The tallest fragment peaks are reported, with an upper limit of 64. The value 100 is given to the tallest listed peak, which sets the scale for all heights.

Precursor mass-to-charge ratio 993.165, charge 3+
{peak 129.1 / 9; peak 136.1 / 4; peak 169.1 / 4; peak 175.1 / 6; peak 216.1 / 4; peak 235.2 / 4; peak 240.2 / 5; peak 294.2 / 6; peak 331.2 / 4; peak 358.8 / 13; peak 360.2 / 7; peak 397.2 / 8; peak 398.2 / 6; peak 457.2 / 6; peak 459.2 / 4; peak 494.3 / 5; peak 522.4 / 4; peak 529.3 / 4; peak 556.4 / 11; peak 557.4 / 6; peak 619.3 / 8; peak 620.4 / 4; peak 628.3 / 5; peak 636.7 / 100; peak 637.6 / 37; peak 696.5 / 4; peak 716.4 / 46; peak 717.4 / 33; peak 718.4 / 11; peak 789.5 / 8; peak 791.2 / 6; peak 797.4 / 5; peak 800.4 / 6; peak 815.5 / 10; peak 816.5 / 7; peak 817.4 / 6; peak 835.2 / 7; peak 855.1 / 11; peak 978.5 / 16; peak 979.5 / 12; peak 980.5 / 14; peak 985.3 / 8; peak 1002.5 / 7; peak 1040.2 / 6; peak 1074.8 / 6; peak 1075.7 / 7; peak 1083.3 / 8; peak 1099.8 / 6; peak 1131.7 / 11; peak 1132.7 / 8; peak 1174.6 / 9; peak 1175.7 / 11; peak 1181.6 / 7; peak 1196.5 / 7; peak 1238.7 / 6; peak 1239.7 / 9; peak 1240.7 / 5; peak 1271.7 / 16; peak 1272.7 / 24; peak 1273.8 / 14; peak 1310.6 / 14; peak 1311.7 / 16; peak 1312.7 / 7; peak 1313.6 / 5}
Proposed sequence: SKDPSHELGMLDPGLEPPVYVPPPSYR
Chance of being right: 99%
Molecular formula: C135H205N33O41S
Monoisotopic mass: 2976.4691 Da
Matched intensity: 46%
Bonds covered: 12 of 26
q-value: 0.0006
Observed mass: 2976.473 Da
Order taken from the database: S1-K2, P4-D12, P13-L15, P18-V19, P24-Y26
Matched peaks: 136.1 immonium Y, 175.1 y1, 216.1 b2, 331.2 b3, 358.8 y6++, 522.4 y4, 619.3 y5, 620.4 y5 iso1, 636.7 y11++, 716.4 y6, 789.5 b15++, 797.4 y7-H2O, 815.5 y7, 816.5 y7 iso1, 978.5 y8, 979.5 y8 iso1, 1131.7 b21++, 1174.6 y10, 1271.7 y11, 1310.6 b12, 1311.7 b25-H2O++

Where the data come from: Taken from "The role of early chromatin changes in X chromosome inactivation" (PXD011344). The biological material was derived from Mus musculus. The sample: strain: TX1072 female embryonic stem cell line or derived clone; material: embryonic stem cell nuclear extract; extract: anti-FLAG immunoprecipitation, on-bead digest. Enzyme: trypsin. Tandem mass spectra were obtained on Orbitrap Fusion by means of HCD fragmentation. MS2 resolution: low (0.5 m/z tolerance).